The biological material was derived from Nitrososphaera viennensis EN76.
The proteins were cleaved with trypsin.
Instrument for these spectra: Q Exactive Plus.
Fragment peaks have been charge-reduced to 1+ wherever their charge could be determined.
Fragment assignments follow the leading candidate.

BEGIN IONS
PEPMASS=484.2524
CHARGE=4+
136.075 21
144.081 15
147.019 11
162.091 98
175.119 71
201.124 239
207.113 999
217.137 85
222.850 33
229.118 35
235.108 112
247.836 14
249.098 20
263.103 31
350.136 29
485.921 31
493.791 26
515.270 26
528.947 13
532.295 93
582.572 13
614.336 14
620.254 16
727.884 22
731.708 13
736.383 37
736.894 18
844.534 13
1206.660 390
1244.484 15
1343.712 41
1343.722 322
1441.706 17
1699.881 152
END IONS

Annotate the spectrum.
- 175.119: y1 +R
- 532.295: y5
- 493.791: y9^2
- 1206.660: y11 +GY
- 1343.722: y12 +H
- 1699.881: y15 +DLQ
- 235.108: b2 +SF
- 350.136: b3 +D
- 515.270: y5-NH3
- 614.336: y6-NH3
- 727.884: y13-NH3^2
- 207.113: a2
- 201.124: internal DL-CO
- 229.118: internal DL
- 263.103: internal FD
- 136.075: immonium Y

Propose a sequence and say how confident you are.
SFDLQHGYLELVSGGRR
Chance of being right: 0.99